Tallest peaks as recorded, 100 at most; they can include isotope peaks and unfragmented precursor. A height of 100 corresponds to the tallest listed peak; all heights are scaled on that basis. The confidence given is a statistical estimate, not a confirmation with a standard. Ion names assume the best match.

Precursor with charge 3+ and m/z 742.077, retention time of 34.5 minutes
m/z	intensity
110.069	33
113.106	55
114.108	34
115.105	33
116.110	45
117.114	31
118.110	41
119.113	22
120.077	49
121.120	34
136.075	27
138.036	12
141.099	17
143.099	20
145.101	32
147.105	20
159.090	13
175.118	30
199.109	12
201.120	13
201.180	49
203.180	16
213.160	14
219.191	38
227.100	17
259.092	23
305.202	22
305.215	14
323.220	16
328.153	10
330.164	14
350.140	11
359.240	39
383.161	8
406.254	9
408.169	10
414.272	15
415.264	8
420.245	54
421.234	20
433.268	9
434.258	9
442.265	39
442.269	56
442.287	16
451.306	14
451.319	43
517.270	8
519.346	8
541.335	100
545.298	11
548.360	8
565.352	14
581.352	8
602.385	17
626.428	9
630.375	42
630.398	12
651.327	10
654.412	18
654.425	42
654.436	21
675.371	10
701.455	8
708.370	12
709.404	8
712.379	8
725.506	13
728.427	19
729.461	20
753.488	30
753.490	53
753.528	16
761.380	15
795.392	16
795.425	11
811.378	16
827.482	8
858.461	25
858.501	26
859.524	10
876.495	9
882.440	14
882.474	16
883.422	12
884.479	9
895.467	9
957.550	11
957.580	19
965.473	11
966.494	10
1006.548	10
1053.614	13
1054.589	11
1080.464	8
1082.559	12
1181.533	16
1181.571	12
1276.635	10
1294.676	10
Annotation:
  175.118 y1 +R
  359.240 y3 +AL
  545.298 y5 +AD
  708.370 y6 +Y
  795.392 y7 +S
  882.440 y8 +S
  442.269 b1 +(itraq8)-H
  541.335 b2 +V
  654.425 b3 +L
  753.490 b4 +V
  1181.533 y11-CH4SO
  414.272 a1
  626.428 a3
  330.164 internal LTD
  110.069 imm H
  136.075 imm Y
  113.106 tag reporter
  114.108 tag reporter
  115.105 tag reporter
  116.110 tag reporter
  117.114 tag reporter
  118.110 tag reporter
  119.113 tag reporter
  121.120 tag reporter
Top hit: (itraq8)-HVLVILTDM(ox)SSYADALR (0.99)
Backbone bonds with an ion: 10 of 16 | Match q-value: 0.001 | Neutral mass: 2223.209 Da | Order taken from the database: I5-M9, A13-D14, A15-L16

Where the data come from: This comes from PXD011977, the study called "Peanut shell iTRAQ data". The sample was obtained from Arachis hypogaea. Sample details: run type: fraction series; material: shell; extract: high-pH reversed-phase peptide fraction; itraq channels: mixed treatment conditions. Protease used: trypsin. Analysis was carried out on TripleTOF 5600.